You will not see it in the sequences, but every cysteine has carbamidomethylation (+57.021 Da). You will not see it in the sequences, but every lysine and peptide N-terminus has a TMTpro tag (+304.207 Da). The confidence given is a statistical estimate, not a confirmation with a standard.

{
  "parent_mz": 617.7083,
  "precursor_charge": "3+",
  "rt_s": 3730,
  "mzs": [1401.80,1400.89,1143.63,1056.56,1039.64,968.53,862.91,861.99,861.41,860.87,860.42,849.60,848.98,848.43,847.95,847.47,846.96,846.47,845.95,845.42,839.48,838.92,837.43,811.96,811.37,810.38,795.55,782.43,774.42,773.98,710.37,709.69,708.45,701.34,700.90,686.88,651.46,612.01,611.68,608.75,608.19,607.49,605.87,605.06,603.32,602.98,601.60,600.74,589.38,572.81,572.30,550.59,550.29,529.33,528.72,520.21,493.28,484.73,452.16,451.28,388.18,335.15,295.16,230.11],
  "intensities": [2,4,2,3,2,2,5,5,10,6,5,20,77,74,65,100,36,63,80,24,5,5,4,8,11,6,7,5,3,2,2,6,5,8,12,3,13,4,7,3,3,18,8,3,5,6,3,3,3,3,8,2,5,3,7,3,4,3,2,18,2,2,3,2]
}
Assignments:
451.28	y1 +K
550.29	y2 +V
607.49	y3 +G
708.45	y4 +T
795.55	y5 +S
589.38	b2 +QR
493.28	b5²⁺ +PLW
1056.56	b6 +A
1143.63	b7 +S
651.46	b9²⁺ +TG
1400.89	b10 +V
1039.64	b6-NH3
572.30	b7²⁺ or b2-NH3
700.90	b10²⁺ or y10-H2O²⁺
452.16	y1 iso1
1401.80	b10 iso1
Top hit: QRPLWASTGVK
P(correct): 99%
Elemental formula: C72[13C]14H141N19[15N]4O21 | Mass error: +0.4 ppm | Share of listed intensity explained: 13% | Cleavages seen: 7 of 10 | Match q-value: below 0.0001 | Protein: Transaldolase (tal, A0ABY3WP37) | Species: Streptomyces formicae

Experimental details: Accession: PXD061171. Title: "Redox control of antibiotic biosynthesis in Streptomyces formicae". Sample from Streptomyces formicae. Sample details: material: whole-cell biomass; medium: SFM agar; time: 5 days growth. Digest: trypsin. Measured on Orbitrap Eclipse (CID). Expect fragment mass errors of up to 0.5 m/z.